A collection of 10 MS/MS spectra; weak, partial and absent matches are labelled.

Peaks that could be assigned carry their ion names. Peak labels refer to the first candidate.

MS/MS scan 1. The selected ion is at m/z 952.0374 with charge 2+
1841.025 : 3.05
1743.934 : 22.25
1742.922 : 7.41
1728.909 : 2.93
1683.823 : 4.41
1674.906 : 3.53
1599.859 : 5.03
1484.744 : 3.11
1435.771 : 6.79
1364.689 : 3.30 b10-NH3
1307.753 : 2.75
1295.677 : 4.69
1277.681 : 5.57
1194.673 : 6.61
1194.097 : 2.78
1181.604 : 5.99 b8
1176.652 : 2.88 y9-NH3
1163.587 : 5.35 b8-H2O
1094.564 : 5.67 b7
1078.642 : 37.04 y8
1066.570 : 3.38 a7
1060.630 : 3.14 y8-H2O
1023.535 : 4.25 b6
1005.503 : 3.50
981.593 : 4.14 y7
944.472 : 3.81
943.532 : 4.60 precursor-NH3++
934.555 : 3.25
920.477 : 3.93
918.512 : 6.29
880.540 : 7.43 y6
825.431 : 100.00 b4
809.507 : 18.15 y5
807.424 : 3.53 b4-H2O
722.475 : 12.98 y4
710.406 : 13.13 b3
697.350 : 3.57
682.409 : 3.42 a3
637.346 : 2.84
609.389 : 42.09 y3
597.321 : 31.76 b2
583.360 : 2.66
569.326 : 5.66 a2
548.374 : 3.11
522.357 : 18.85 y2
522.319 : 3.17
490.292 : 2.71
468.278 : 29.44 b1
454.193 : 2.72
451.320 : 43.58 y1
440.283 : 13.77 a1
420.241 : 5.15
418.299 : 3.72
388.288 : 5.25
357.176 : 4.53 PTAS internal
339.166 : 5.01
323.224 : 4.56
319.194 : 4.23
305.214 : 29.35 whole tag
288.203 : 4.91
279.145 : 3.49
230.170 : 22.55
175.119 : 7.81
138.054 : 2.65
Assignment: [+304.2071]-YQ[+0.9840]LDPTASISAK[+304.2071] [0.99]
Molecular formula: C73[13C]14H141N15[15N]4O27
Cleavages seen: 11 of 11
Organism: Mus musculus

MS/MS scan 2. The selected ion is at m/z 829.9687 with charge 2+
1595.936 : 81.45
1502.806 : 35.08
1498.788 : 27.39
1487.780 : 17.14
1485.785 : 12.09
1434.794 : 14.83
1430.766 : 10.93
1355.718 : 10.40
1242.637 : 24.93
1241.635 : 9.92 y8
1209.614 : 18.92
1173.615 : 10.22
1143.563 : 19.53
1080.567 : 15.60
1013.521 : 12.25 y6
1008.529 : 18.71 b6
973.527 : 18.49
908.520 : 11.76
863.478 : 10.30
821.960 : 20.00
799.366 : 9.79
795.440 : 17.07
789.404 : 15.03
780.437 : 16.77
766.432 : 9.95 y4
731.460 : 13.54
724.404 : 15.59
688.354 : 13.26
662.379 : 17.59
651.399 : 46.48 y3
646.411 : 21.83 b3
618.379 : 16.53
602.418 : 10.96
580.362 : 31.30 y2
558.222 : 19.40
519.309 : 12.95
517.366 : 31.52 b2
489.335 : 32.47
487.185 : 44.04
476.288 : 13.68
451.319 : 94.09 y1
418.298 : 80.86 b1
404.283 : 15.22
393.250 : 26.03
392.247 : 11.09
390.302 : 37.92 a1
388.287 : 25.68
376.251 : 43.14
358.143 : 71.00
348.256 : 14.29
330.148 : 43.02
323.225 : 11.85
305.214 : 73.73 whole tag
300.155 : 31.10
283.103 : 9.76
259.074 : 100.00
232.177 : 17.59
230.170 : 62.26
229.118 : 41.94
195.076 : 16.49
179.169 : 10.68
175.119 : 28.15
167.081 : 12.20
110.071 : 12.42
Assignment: [+304.2071]-IVEGW[+3.9949]DAEK[+304.2071] [0.90]
Molecular formula: C62[13C]14H121N13[15N]4O23
Cleavages seen: 7 of 8
Organism: Mus musculus

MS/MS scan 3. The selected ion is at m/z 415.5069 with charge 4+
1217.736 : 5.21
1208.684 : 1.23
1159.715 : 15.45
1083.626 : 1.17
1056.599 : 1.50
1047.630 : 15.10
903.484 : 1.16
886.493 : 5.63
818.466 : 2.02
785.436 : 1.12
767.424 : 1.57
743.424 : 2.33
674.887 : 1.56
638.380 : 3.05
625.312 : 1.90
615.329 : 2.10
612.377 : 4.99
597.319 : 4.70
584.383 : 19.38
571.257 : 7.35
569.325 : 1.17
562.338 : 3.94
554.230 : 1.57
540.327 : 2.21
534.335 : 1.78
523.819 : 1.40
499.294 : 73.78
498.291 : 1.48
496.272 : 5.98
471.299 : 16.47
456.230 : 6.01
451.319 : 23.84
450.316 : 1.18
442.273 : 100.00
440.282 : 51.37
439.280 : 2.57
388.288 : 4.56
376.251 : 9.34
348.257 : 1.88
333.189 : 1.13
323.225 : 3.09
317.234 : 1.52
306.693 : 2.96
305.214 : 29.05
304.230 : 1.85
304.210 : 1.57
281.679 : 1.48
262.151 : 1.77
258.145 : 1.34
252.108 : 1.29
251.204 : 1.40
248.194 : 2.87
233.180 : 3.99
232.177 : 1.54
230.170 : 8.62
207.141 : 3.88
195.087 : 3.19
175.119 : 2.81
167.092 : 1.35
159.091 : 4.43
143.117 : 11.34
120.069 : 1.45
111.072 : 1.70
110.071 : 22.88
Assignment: no peptide assigned

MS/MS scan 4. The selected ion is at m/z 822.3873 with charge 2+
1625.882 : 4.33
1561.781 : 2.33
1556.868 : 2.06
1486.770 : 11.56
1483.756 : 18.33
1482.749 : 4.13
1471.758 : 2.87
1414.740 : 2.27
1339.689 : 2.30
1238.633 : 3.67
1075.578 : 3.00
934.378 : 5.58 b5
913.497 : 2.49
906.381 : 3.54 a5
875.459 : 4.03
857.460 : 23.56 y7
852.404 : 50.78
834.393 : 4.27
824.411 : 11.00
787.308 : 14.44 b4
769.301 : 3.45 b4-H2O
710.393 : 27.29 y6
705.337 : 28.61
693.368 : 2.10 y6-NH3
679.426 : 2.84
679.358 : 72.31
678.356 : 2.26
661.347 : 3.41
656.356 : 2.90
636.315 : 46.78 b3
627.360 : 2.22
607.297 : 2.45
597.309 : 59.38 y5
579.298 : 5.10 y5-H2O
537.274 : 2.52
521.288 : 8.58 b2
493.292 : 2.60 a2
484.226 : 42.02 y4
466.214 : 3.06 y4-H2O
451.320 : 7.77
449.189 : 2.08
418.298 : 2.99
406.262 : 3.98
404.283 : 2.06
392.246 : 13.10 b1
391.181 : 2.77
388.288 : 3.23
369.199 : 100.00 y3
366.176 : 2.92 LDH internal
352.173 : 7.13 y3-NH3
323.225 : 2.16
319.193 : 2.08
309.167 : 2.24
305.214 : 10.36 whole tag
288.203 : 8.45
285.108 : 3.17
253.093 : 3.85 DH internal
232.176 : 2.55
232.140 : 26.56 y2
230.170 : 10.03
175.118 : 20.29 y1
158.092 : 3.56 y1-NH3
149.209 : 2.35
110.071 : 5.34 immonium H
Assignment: [+304.2071]-SEDC[+47.9847]FILDHGR [0.40]

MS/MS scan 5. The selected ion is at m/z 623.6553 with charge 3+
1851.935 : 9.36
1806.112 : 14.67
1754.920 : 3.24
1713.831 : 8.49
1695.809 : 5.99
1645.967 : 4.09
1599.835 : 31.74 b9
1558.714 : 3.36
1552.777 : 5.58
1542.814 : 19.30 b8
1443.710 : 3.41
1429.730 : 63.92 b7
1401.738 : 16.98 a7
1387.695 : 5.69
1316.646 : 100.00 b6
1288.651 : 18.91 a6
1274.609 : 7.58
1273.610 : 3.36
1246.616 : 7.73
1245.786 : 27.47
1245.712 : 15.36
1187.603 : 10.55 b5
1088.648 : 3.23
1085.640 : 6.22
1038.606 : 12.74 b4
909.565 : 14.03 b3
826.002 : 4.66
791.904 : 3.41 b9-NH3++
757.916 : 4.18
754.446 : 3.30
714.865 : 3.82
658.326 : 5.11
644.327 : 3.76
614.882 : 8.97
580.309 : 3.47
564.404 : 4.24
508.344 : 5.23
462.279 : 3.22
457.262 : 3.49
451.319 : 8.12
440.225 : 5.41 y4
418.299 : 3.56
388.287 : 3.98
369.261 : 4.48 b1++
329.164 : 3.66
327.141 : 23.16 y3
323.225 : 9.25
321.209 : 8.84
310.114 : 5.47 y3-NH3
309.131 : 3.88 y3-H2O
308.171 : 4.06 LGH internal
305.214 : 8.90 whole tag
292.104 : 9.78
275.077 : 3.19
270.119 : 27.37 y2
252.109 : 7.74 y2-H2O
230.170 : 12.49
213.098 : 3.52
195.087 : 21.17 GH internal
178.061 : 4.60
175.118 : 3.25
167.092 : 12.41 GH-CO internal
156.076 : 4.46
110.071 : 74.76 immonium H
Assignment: [+304.2071]-K[+304.2071]GDEC[+45.9877]ELLGHN [0.90]
Organism: Mus musculus

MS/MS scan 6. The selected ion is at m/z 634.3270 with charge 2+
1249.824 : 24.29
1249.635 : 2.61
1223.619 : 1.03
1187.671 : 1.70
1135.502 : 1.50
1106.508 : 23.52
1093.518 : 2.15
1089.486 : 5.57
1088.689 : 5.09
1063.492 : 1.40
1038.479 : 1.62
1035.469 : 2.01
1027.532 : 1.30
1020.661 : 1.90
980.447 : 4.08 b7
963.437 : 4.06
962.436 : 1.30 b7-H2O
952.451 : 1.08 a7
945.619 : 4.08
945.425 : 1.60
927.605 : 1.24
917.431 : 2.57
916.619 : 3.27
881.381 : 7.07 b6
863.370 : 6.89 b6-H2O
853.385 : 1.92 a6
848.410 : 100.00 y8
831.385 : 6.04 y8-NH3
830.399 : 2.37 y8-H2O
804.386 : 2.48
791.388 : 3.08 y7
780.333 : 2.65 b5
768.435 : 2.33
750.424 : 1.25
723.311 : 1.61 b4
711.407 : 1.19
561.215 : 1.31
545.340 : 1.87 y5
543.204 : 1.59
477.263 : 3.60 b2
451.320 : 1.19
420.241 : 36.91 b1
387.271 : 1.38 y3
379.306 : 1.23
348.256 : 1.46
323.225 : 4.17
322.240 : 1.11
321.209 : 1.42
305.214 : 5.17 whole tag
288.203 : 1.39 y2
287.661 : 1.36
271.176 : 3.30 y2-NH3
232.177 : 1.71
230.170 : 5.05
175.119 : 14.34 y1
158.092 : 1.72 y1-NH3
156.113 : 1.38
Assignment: [+304.2071]-N[+0.9840]GPC[+45.9877]GTVLR [0.90]
Organism: Mus musculus

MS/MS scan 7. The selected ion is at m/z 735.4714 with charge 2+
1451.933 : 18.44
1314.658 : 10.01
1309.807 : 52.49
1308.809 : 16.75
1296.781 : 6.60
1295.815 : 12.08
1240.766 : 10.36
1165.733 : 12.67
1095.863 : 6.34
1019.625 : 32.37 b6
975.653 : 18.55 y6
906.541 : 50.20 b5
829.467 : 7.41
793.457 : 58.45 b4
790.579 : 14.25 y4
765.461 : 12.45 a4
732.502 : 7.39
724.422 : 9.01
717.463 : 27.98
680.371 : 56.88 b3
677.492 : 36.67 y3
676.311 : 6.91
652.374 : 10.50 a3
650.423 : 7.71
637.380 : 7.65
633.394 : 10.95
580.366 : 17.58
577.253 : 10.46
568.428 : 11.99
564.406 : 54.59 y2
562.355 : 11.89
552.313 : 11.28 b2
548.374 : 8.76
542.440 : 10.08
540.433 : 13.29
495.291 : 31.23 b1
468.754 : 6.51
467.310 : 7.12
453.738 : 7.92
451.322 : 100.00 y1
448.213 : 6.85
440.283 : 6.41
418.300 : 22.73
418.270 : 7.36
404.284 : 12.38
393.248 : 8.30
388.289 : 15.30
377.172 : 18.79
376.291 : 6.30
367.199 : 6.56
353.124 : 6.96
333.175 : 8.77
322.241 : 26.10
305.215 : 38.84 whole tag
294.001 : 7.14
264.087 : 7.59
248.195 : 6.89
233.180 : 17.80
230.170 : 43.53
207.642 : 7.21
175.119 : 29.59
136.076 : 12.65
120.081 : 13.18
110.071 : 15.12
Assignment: [+304.2071]-W[+3.9949]GQIILK[+304.2071] [0.90]
Molecular formula: C57[13C]14H118N12[15N]4O16
Cleavages seen: 6 of 6
Organism: Mus musculus

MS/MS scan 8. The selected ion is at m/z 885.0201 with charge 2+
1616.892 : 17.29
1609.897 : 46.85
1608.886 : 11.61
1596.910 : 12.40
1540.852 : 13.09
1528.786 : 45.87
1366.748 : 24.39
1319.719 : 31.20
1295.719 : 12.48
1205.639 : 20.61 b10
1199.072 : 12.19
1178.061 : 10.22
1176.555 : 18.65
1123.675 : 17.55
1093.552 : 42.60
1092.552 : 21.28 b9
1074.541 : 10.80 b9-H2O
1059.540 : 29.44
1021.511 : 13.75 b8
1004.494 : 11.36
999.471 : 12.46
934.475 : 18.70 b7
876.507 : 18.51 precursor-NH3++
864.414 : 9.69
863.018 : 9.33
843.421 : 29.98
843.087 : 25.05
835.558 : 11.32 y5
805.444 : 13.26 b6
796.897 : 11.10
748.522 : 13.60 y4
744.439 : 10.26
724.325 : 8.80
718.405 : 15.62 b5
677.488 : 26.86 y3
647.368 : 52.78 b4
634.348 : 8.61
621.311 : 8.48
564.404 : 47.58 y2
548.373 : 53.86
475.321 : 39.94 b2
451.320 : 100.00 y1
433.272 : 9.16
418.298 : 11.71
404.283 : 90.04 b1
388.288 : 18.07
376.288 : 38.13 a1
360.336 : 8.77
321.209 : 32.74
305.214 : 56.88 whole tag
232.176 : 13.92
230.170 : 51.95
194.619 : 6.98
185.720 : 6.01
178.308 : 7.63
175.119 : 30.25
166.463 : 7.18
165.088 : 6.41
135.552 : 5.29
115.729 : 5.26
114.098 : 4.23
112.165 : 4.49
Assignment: [+304.2071]-VAGDASESALLK[+304.2071] [0.99]
Molecular formula: C65[13C]14H135N15[15N]4O25
Cleavages seen: 10 of 11
Peptide ends: one end was not made by the enzyme

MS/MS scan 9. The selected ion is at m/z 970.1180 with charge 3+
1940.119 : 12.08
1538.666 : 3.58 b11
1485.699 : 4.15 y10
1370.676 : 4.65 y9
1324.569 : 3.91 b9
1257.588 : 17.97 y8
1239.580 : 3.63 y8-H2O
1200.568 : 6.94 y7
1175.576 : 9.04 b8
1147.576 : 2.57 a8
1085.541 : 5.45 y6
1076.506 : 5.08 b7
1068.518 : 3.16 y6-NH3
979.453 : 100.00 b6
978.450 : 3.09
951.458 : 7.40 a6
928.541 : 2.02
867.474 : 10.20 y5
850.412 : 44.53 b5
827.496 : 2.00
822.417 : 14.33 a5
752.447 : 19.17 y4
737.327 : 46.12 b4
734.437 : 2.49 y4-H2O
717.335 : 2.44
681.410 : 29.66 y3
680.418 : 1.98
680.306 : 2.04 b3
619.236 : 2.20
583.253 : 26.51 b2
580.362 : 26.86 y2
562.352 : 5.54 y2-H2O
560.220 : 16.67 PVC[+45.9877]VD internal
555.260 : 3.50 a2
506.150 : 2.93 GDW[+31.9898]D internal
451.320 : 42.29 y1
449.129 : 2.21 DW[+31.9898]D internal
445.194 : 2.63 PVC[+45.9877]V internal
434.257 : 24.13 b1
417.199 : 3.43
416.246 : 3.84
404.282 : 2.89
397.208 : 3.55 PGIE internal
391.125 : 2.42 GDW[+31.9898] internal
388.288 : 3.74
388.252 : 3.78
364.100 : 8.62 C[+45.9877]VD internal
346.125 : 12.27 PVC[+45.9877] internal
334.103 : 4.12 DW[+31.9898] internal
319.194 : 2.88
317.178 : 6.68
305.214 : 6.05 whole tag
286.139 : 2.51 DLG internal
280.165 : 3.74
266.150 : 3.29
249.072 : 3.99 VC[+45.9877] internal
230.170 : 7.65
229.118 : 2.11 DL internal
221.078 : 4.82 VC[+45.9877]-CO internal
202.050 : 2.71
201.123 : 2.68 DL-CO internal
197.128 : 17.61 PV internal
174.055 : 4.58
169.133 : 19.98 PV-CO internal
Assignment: [+304.2071]-EC[+45.9877]PGIEPVC[+45.9877]VDLGDW[+31.9898]DATEK[+304.2071] [0.40]

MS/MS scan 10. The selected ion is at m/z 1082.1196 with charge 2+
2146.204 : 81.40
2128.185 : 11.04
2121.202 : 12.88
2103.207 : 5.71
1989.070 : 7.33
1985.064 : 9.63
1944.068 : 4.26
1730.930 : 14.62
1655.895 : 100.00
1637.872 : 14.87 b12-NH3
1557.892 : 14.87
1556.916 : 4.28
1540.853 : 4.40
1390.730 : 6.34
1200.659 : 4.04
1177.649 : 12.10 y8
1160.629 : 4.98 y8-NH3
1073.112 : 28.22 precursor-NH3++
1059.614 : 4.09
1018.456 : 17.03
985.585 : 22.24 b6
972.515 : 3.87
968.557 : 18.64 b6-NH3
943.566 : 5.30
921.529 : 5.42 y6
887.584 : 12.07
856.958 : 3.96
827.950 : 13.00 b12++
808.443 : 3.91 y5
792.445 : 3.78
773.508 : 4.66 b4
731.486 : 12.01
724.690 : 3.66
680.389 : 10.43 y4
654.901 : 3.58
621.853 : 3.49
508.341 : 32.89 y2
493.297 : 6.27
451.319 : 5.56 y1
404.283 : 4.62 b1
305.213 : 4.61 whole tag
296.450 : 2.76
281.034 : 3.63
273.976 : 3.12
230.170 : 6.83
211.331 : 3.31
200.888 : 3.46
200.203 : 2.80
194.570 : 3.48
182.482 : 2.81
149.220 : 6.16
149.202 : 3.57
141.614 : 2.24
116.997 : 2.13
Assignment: [+304.2071]-VGRRPDQQLQGDGK[+304.2071] at M+1 [0.99]
Molecular formula: C79[13C]14H158N26[15N]4O28
Cleavages seen: 8 of 13
Organism: Mus musculus

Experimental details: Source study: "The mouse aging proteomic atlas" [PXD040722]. Sample origin: Mus musculus. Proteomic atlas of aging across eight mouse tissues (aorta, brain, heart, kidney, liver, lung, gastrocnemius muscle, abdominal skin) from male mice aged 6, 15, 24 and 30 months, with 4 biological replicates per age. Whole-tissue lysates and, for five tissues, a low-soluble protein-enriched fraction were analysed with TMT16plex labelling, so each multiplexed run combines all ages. The proteins underwent trypsin digestion. Measurements were performed with Orbitrap Fusion Lumos as the instrument.